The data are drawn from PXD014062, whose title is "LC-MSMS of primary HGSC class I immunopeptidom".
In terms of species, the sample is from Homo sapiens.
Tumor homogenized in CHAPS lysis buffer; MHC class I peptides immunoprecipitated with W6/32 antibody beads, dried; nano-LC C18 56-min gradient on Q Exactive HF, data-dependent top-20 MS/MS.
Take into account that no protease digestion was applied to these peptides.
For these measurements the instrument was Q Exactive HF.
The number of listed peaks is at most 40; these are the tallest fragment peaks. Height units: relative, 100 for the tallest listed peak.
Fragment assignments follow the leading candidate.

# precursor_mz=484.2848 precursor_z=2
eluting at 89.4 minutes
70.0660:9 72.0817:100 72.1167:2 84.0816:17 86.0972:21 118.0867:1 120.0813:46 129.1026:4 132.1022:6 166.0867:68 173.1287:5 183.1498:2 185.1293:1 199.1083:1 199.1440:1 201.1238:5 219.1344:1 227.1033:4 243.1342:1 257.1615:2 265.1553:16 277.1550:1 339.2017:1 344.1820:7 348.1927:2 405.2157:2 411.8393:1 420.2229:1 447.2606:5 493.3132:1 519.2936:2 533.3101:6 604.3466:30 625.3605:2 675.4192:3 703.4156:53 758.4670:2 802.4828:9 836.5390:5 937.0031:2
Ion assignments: 72.0817 (imm(V)), 84.0816 (imm(K-NH3)), 86.0972 (imm(L/I)), 120.0813 (imm(F)), 166.0867 (y_1), 185.1293 (internal-LA), 199.1440 (internal-VV), 257.1615 (b_2), 265.1553 (y_2), 277.1550 (internal-YL), 348.1927 (internal-YLA), 405.2157 (internal-QYL), 420.2229 (b_3), 447.2606 (internal-YLAV), 533.3101 (b_4), 604.3466 (b_5), 675.4192 (a_6), 703.4156 (b_6), 802.4828 (b_7)
Match: KQYLAVVF 99%
Modified residues: none | Molecular formula: C48H74N10O11 | Calculated monoisotopic mass: 966.5539 Da | Bond coverage: 6 of 7 | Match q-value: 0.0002 | Protein match: WD repeat-containing protein 11 (WDR11, Q9BZH6) | Location: 580-587